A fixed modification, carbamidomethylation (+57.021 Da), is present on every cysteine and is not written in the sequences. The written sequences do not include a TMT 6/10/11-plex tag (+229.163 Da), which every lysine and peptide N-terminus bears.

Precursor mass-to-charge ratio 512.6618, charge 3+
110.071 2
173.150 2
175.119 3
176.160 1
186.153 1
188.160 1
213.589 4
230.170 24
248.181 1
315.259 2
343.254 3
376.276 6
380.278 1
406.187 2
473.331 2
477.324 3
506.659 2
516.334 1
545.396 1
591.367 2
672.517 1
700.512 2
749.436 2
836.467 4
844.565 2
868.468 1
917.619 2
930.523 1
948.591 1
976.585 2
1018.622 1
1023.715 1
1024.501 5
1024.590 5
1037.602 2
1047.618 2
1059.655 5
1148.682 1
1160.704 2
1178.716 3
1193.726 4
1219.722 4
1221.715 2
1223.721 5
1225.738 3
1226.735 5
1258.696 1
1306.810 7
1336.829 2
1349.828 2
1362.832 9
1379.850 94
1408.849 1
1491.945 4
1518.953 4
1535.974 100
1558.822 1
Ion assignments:
m/z 376.276: y1
m/z 477.324: y2
m/z 591.367: y3
m/z 749.436: y5
m/z 836.467: y6
m/z 1193.726: y7
m/z 343.254: b1
m/z 700.512: b2
m/z 844.565: b4
m/z 1059.655: b6
m/z 1160.704: b7
m/z 315.259: a1
m/z 672.517: a2
m/z 506.659: precursor-H2O+++
m/z 1535.974: precursor
m/z 230.170: intact tag
Ranked matches:
1) LKSGTNTK | 90%
Explained intensity: 46% | Bond coverage: 7 of 7 | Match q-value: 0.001 | From protein: Complement factor B (CFB, P00751) | Position in protein: 349-356

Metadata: The specimen is from Homo sapiens. The sample: material: esophageal biopsy; multiplexed: Barrett's esophagus, paired adjacent normal and non-Barrett's control biopsies. Digest: trypsin. Measured on Q Exactive HF-X. The peak lists were processed by MaxQuant, which moves fragments of known charge to their 1+ m/z.